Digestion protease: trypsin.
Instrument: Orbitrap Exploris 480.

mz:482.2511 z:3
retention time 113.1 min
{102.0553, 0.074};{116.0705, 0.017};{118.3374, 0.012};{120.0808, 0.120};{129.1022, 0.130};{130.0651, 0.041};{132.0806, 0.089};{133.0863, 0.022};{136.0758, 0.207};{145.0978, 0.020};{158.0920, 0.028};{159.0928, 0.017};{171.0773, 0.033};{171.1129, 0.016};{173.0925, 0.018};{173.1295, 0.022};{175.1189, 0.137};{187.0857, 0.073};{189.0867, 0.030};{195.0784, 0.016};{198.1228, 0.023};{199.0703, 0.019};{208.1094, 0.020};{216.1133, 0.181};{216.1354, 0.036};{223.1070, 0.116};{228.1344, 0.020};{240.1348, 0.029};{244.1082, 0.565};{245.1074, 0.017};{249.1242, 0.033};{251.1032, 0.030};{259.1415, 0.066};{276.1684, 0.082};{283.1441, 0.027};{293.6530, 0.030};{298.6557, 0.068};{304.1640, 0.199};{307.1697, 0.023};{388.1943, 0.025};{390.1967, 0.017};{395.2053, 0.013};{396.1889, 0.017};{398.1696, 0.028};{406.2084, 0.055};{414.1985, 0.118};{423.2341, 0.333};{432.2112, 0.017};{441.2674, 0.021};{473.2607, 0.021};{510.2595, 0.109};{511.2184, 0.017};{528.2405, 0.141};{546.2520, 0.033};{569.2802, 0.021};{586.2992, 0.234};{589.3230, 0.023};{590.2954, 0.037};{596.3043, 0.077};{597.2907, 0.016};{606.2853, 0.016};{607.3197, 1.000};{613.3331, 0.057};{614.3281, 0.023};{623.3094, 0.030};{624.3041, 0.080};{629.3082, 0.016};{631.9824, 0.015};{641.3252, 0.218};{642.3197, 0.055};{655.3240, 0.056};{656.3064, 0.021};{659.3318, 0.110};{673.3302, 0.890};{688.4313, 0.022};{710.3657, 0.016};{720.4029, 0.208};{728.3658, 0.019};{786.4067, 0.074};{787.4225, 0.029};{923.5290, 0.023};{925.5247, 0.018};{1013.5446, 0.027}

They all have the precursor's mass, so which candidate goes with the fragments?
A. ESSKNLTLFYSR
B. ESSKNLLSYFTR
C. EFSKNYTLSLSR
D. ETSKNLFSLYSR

Best fit: B
Looking at matched b and y ions, we get 6 for A, 11 for B, 2 for C and 1 for D.

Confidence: 0.99
Fragment matches: [(175.12, "y1"), (276.17, "y2"), (423.23, "y3"), (586.30, "y4"), (293.65, "y4^2+"), (673.33, "y5"), (786.41, "y6"), (1013.54, "y8"), (432.21, "b4"), (546.25, "b5"), (659.33, "b6"), (158.09, "y1-NH3"), (259.14, "y2-NH3"), (406.21, "y3-NH3"), (569.28, "y4-NH3"), (655.32, "y5-H2O"), (656.31, "y5-NH3"), (199.07, "b2-H2O"), (414.20, "b4-H2O"), (528.24, "b5-H2O"), (641.33, "b6-H2O"), (642.32, "b6-NH3"), (102.06, "a1"), (189.09, "a2"), (198.12, "SK-H2O internal"), (216.14, "SK internal"), (223.11, "SY-CO internal"), (228.13, "NL internal"), (249.12, "FT internal"), (251.10, "SY internal"), (398.17, "SYF internal"), (120.08, "imm F"), (136.08, "imm Y")]